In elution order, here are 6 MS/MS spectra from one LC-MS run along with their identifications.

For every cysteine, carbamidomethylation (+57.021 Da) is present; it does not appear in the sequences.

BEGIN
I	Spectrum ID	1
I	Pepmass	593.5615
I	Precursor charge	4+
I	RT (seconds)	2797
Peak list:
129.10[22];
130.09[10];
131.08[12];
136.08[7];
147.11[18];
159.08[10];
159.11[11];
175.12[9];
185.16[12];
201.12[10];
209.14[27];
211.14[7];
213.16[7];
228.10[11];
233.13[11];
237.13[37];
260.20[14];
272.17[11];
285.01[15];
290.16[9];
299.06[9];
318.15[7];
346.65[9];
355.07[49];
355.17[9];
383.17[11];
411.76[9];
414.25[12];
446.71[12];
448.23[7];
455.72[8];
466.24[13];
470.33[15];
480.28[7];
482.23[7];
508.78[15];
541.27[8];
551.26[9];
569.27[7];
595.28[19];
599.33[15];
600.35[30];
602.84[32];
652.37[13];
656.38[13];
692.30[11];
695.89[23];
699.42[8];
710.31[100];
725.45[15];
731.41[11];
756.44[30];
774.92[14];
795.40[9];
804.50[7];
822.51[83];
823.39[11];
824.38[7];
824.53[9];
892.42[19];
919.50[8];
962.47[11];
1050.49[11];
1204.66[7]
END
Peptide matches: {"HVAGTEDLSASVGSTHPPGTPLLK": "99%"}
Peaks accounted for: b7+ at 710.31; y8+ at 822.51; b2+ at 237.13; y12++ at 602.84; a2+ at 209.14; y14++ at 695.89; y1-H2O+ at 129.10; b6+ at 595.28; b9-H2O+ at 892.42; y1+ at 147.11; y4+ at 470.33; y7+ at 725.45; y2+ at 260.20; y16++ at 774.92; b5+ at 466.24; y13++ at 652.37; int(GT-CO) at 131.08; b9-H2O++ at 446.71; b7-H2O+ at 692.30; b8+ at 823.39; y15++ at 731.41; int(GSTH) at 383.17; b11-H2O+ at 1050.49; int(LS) at 201.12; int(GT) at 159.08; y1-NH3+ at 130.09; b3-H2O+ at 290.16; b7-H2O++ at 346.65; a8+ at 795.40; y8++ at 411.76; b9++ at 455.72; b8+ isotope at 824.38; y8-H2O+ at 804.50; b10-H2O++ at 482.23; y12+ at 1204.66; b5-H2O+ at 448.23; y9++ at 480.28; int(PL) at 211.14

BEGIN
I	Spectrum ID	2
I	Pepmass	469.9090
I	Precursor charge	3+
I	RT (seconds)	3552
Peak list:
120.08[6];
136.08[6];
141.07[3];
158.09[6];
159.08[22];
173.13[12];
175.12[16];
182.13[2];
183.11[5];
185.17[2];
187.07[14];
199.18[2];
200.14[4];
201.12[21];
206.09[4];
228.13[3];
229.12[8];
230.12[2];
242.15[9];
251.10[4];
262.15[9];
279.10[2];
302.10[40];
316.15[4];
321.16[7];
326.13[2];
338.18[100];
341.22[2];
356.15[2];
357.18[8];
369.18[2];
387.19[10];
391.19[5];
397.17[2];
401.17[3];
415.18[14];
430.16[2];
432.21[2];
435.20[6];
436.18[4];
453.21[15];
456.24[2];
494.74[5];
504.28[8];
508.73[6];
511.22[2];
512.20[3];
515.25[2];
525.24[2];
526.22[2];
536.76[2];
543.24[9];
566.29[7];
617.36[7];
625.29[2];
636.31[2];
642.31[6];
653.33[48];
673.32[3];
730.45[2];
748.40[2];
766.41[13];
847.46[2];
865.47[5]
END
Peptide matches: {"DADIQVLSIDYR": "99%"}
Peaks accounted for: y2+ at 338.18; y5+ at 653.33; b3+ at 302.10; a2+ at 159.08; int(LS) at 201.12; y1+ at 175.12; y3+ at 453.21; b4+ at 415.18; b2+ at 187.07; y6+ at 766.41; int(LS-CO) at 173.13; a4+ at 387.19; b5+ at 543.24; int(IQ) at 242.15; int(DI) at 229.12; int(DIQ) at 357.18; y4+ at 566.29; y2-NH3+ at 321.16; b6+ at 642.31; imm Y at 136.08; y1-NH3+ at 158.09; y3-H2O+ at 435.20; y7+ at 865.47; int(LS-H2O) at 183.11; int(DY-CO) at 251.10; y3-NH3+ at 436.18; int(SID) at 316.15; int(QV-CO) at 200.14; int(QV) at 228.13; int(IQV) at 341.22; b4-H2O+ at 397.17; y6-H2O+ at 748.40; y7-H2O+ at 847.46; int(DIQV) at 456.24; a5+ at 515.25; int(DY) at 279.10; b5-H2O+ at 525.24

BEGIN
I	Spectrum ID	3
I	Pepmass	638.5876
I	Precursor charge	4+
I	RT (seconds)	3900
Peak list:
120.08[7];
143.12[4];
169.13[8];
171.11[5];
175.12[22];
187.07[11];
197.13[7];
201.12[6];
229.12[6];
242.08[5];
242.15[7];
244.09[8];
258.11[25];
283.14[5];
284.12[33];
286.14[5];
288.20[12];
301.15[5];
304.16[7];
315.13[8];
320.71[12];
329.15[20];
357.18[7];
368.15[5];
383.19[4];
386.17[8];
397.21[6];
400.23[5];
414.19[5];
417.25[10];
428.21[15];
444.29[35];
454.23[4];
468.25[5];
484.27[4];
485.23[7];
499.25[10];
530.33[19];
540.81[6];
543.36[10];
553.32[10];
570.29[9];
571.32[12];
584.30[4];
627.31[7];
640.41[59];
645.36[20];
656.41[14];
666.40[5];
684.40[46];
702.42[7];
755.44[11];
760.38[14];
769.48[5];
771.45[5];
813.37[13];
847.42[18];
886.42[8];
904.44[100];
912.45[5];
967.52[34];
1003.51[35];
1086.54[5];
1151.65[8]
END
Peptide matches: {"RVEVSLPADLALSNGGGCDPVGVIR": "99%"}
Peaks accounted for: y6+ at 640.41; b6+ at 684.40; y4+ at 444.29; b9+ at 967.52; int(PAD) at 284.12; y1+ at 175.12; a6+ at 656.41; b5+ at 571.32; y6++ at 320.71; y2+ at 288.20; y7+ at 755.44; y5+ at 543.36; b11+ at 1151.65; b2-NH3++ at 120.08; b10++ at 540.81; int(LPAD) at 397.21; b6-H2O+ at 666.40; int(PADLA) at 468.25; y11+ at 1086.54
Further peaks fit a co-eluting peptide: ADAAVAAGADVVGSDDLIER [z=3] - b2+ at 187.07; b3+ at 258.11; y2+ at 304.16; b4+ at 329.15; y3+ at 417.25; b5+ at 428.21; b6+ at 499.25; y4+ at 530.33; b7+ at 570.29; b8+ at 627.31; y5+ at 645.36; y6+ at 760.38; b10+ at 813.37; y7+ at 847.42; y8+ at 904.44; b11+ at 912.45; y9+ at 1003.51

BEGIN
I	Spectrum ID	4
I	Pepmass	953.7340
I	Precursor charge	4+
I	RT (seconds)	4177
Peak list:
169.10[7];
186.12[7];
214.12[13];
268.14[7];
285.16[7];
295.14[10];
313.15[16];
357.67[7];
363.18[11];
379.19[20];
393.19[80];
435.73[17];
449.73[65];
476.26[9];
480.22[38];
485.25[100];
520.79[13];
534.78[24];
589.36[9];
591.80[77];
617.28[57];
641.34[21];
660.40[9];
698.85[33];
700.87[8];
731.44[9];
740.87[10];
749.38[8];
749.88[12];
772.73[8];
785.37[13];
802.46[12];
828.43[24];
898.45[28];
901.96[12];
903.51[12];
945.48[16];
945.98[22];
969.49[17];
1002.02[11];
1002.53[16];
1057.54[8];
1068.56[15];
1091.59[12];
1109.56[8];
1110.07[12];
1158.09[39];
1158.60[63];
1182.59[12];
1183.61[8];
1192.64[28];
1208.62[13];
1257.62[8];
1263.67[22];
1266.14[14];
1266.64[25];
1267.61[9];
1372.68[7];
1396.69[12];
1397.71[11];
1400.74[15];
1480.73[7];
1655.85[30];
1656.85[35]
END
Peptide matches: {"[-17.0265]-QRPDHPAIAVNVDTPSQLSFPSAHATSTTAAALLMGR": "99%"}
Peaks accounted for: b9++ at 485.25; b7++ at 393.19; b11++ at 591.80; b8++ at 449.73; y23++ isotope at 1158.60; b5+ at 617.28; y23++ at 1158.09; b4+ at 480.22; y17+ isotope at 1656.85; b13++ at 698.85; y17+ at 1655.85; b8+ at 898.45; y12+ at 1192.64; y25++ isotope at 1266.64; b10++ at 534.78; y17++ at 828.43; y19++ isotope at 945.98; y13+ at 1263.67; b12++ at 641.34; b9+ at 969.49; int(PSQ) at 313.15; y20++ isotope at 1002.53; y19++ at 945.48; b10+ at 1068.56; y14+ at 1400.74; y25++ at 1266.14; b7+ at 785.37; y24++ at 1208.62; int(VN) at 214.12; y11+ at 1091.59; y22++ isotope at 1110.07; y18++ at 901.96; b11+ at 1182.59; y8+ at 802.46; b14++ isotope at 749.88; b13+ at 1396.69; y9+ at 903.51; y20++ at 1002.02; b13+ isotope at 1397.71; y3+ at 363.18; int(PSQ-H2O) at 295.14; b14-NH3++ at 740.87; y4+ at 476.26; y5+ at 589.36; y25-NH3++ at 1257.62; b11+ isotope at 1183.61; y22++ at 1109.56; y14++ at 700.87; b14++ at 749.38; y21-NH3++ at 1057.54; int(VN-CO) at 186.12; b14-NH3+ at 1480.73; y27++ at 1372.68; b2+ at 268.14; int(AVN) at 285.16; b6++ at 357.67; int(PA) at 169.10

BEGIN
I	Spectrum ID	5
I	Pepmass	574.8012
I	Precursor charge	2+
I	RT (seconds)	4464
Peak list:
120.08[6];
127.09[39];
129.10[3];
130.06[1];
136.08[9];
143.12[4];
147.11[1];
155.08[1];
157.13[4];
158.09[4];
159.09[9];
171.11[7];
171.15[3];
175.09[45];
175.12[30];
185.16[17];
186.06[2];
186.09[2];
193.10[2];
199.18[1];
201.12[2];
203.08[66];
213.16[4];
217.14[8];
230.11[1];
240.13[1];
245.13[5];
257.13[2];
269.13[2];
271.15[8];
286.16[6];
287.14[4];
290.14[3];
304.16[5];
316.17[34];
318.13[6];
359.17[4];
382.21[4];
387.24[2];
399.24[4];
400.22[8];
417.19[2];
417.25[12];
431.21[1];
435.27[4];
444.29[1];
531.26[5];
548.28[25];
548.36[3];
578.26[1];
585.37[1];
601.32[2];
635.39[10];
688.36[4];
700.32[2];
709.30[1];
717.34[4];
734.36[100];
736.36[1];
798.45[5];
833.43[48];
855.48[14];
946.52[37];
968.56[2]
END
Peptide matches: {"AMLVWMLER": "99%"}
Peaks accounted for: y5+ at 734.36; b2+ at 203.08; y6+ at 833.43; a2+ at 175.09; y7+ at 946.52; b3+ at 316.17; y1+ at 175.12; y4+ at 548.28; int(LV-CO) at 185.16; y3+ at 417.25; imm W at 159.09; y3-NH3+ at 400.22; int(ML-CO) at 217.14; y2-H2O+ at 286.16; int(WM) at 318.13; int(ML) at 245.13; y2+ at 304.16; y4-NH3+ at 531.26; y2-NH3+ at 287.14; y5-NH3+ at 717.34; y3-H2O+ at 399.24; y1-NH3+ at 158.09; y5-NH3++ at 359.17; int(LV) at 213.16; int(WM-CO) at 290.14; int(VWM) at 417.19; b5+ at 601.32; int(WML) at 431.21

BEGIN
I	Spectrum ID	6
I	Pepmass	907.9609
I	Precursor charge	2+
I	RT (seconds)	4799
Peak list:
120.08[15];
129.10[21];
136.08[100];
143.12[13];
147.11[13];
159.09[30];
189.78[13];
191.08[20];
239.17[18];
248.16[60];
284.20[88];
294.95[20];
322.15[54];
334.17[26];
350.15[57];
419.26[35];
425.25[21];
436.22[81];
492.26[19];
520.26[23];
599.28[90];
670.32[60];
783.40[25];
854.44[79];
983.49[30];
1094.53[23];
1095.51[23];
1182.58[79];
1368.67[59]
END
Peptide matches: {"LGIYWAQEALAYGMTK": "99%"}
Peaks accounted for: imm Y at 136.08; y5+ at 599.28; b3+ at 284.20; y4+ at 436.22; y8+ at 854.44; y11+ at 1182.58; y6+ at 670.32; y2+ at 248.16; y12+ at 1368.67; int(YW) at 350.15; int(YW-CO) at 322.15; y9+ at 983.49; imm W at 159.09; int(GIY) at 334.17; y7+ at 783.40; int(GIYW) at 520.26; y10-NH3+ at 1094.53; y10-NH3+ isotope at 1095.51; y1-H2O+ at 129.10; a2+ at 143.12; y1+ at 147.11

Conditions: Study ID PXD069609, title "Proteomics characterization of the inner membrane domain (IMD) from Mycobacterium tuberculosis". Derived from Mycobacterium tuberculosis TBR27. Membrane domains of Mycobacterium tuberculosis were separated by sucrose density gradient into the inner membrane domain (IMD) and the conventional plasma membrane-cell wall fraction (PM-CW). Proteomes were compared in biological triplicates. A separate IP experiment used PyrD-HA to purify IMD vesicles, with wild-type as negative control. Membrane fractions pelleted, SDS-PAGE short run, in-gel trypsin digestion; nanoLC on C18 column, 150 min gradient, Q Exactive DDA, HCD. Sample conditions: material: inner membrane domain fraction; medium: Middlebrook 7H9 with OADC. Cleavage enzyme: trypsin. The measurements were made on Q Exactive.